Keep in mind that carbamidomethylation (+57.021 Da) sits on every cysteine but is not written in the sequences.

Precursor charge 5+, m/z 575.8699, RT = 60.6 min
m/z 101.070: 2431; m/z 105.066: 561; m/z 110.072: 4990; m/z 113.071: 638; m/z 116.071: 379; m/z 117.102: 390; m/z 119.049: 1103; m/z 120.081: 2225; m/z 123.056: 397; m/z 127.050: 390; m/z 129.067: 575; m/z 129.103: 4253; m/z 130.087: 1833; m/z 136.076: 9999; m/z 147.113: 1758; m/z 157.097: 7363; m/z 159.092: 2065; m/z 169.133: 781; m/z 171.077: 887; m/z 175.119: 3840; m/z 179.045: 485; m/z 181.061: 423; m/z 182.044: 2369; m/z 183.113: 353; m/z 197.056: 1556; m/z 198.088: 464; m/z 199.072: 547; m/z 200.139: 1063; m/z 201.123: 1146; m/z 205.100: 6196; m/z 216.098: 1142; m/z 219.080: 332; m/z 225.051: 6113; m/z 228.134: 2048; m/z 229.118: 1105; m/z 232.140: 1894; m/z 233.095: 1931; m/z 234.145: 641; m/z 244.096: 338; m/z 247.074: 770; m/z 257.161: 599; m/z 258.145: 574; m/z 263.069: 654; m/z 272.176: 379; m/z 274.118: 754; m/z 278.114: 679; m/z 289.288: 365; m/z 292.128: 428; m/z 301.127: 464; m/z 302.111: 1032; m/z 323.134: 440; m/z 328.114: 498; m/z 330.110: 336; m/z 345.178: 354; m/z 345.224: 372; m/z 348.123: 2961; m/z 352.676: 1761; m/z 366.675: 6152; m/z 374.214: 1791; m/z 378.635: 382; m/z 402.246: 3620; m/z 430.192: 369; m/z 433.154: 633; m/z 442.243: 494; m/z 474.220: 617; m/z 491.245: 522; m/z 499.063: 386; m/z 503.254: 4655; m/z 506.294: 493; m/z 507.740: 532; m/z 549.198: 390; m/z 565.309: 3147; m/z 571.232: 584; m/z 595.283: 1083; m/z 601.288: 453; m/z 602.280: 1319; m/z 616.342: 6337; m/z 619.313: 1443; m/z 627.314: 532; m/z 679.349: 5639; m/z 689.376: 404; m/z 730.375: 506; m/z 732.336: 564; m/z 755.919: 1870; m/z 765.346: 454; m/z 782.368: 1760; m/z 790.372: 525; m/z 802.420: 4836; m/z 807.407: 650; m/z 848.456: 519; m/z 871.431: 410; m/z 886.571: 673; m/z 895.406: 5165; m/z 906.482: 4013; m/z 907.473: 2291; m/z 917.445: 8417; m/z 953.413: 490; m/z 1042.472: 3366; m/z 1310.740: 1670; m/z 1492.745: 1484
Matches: {"HDALTGHYFPVADKDPDDVYQQESK": "strong, 90%"}
Calculated monoisotopic mass: 2874.3097 Da
Intensity explained: 30%
Bond coverage: 9 of 24
Measured neutral mass: 2874.313 Da
Residues the ladder does not order: H1-D2, A3-G6, P10-V19, Y20-Q21, Q22-E23
What each peak is: imm Y (136.076), b7++ (366.675), b8+ (895.406), imm H (110.072), y1-H2O+ (129.103), b9+ (1042.472), imm Q (101.070), imm F (120.081), y1-NH3+ (130.087), y6+ (782.368), y1+ (147.113), y5-NH3+ (602.280), b6+ (595.283), y2+ (234.145), y4-NH3+ (474.220), b7+ (732.336), y4+ (491.245), int DPD (328.114), y6-NH3+ (765.346), y5-H2O+ (601.288), b2++ (127.050), int ADKD (430.192), y3-H2O+ (345.178)
Likely interfering peptide: TMDWIEAQR (2+), giving y1+ (175.119), b2+ (233.095), b3+ (348.123), y3+ (374.214), y4+ (503.254), y5+ (616.342), y6+ (802.420), y7+ (917.445)

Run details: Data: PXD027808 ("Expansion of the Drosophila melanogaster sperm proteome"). Species: Drosophila melanogaster. The sample: strain: w1118; material: sperm from seminal vesicles; time: 7 days old; medium: cornmeal medium. Digestion of the proteins employed trypsin. The instrument used was Q Exactive.